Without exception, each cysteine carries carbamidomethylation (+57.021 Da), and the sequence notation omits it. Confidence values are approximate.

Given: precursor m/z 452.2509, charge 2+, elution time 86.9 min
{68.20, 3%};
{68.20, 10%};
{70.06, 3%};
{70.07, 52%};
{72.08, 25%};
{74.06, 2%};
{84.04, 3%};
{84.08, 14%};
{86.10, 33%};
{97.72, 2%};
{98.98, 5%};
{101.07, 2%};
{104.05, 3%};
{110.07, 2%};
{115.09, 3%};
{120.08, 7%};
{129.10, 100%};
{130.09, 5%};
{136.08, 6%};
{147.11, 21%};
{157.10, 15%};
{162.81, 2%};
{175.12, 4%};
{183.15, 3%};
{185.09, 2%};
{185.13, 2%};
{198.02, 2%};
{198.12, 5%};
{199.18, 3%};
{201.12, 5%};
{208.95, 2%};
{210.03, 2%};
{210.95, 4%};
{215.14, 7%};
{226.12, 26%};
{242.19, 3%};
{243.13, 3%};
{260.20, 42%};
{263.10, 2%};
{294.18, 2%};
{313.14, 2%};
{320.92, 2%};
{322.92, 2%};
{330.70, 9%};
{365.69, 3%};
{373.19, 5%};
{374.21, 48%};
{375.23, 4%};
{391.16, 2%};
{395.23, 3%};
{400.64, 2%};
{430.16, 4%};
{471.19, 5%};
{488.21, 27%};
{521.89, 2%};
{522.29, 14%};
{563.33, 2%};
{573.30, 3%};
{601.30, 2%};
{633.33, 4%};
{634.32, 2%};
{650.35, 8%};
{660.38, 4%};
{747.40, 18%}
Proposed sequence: GVPQFDLK
Match probability: 0.99
Other candidates: none
Modifications: none | Elemental formula: C42H66N10O12 | Share of listed intensity explained: 80% | Backbone bonds with an ion: 6 of 7 | Measured neutral mass: 902.487 Da
Fragment ions: 70.07 is P immonium, 72.08 is V immonium, 84.04 is Q-NH3 immonium, 84.08 is K-NH3 immonium, 86.10 is L/I immonium, 101.07 is Q immonium, 120.08 is F immonium, 129.10 is a2, 130.09 is y1-NH3, 147.11 is y1, 157.10 is b2, 198.12 is internal PQ-CO, 226.12 is internal PQ, 242.19 is y2-H2O, 260.20 is y2, 263.10 is internal FD, 365.69 is y6-NH3++, 373.19 is internal PQF, 374.21 is y6++, 375.23 is y3, 391.16 is internal QFD, 488.21 is internal PQFD, 522.29 is y4, 601.30 is internal PQFDL, 633.33 is y5-NH3, 650.35 is y5, 747.40 is y6

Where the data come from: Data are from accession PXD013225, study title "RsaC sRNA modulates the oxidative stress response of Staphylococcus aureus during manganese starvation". The biological material was derived from Staphylococcus aureus. Recorded for this sample: material: cytoplasmic proteins; method: label-free nanoLC-MS/MS. Cleaved with trypsin.